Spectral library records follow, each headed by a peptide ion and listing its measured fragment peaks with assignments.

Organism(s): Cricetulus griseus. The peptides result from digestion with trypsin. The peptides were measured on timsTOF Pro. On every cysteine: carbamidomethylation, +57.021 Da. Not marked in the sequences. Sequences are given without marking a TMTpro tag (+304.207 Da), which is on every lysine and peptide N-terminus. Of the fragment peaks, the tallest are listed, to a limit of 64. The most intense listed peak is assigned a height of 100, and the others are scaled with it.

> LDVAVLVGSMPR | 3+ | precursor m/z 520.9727
112.089 = 10
116.065 = 8
140.082 = 24
144.082 = 6
153.066 = 3
158.093 = 17 y1-NH3
175.119 = 29 y1
179.170 = 3
185.164 = 16 VL-CO internal
194.067 = 2
199.113 = 5
207.100 = 5
213.158 = 5 VL internal
229.108 = 12
230.174 = 3
239.154 = 4
244.129 = 3 VGS internal
249.163 = 3
253.243 = 57
255.147 = 27 y2-NH3
255.250 = 83
259.263 = 73
263.277 = 79
265.283 = 100
272.176 = 4 y2
285.186 = 9
289.118 = 8
305.213 = 5 tag ion
313.188 = 24
333.230 = 5
343.190 = 3
347.189 = 3
355.308 = 4
361.188 = 2
371.322 = 5
386.189 = 3 y3-NH3
390.305 = 6 a1
403.208 = 5 y3
418.305 = 8
423.273 = 5
452.292 = 3
461.338 = 5
490.245 = 8 y4
529.249 = 4 y5-H2O
532.324 = 5
533.324 = 94 b2
547.264 = 57 y5
597.281 = 2
604.398 = 8 a3
631.401 = 4
632.392 = 70 b3
634.402 = 4
646.332 = 52 y6
648.333 = 3
675.436 = 12 a4
702.432 = 3
703.428 = 97 b4
711.394 = 2
759.419 = 27 y7
774.512 = 3
802.497 = 21 b5
805.513 = 2
859.494 = 4
915.608 = 3
Estimated confidence: secure, 99%